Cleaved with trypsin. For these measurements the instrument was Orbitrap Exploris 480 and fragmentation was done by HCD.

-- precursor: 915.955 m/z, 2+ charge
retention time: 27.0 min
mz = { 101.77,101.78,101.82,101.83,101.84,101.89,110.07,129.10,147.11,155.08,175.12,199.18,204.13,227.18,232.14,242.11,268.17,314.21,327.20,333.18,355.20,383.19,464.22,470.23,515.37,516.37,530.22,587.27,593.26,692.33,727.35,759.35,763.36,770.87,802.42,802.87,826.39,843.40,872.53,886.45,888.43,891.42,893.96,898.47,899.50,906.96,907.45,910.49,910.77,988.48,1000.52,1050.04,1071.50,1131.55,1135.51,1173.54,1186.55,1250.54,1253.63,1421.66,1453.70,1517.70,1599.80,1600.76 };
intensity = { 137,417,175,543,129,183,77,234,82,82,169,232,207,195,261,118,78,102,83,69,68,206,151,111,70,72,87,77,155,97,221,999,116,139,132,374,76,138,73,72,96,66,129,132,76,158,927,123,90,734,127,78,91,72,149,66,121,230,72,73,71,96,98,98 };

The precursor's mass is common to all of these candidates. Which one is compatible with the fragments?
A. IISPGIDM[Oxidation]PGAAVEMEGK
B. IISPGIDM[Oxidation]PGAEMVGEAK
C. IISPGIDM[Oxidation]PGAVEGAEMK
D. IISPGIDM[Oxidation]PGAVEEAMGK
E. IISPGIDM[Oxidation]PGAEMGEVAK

A. Matched b and y ions stand at 16 for A, 11 for B, 11 for C, 12 for D and 11 for E.

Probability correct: 99%
What each peak is: 129.10 [y1-H2O], 147.11 [y1], 155.08 [int(PG)], 199.18 [a2], 204.13 [y2], 227.18 [b2], 242.11 [int(SPG)], 268.17 [int(PGI)], 314.21 [b3], 333.18 [y3], 355.20 [int(ISPG)], 383.19 [int(PGID)], 464.22 [y4], 593.26 [y5], 692.33 [y6], 727.35 [y15-CH4SO++], 759.35 [y15++], 763.36 [y7], 770.87 [y16-CH4SO++], 802.87 [y16++], 891.42 [y9], 907.45 [parent-NH3++], 988.48 [y10], 1135.51 [y11], 1186.55 [y12-CH4SO], 1250.54 [y12], 1453.70 [y15-CH4SO], 1517.70 [y15]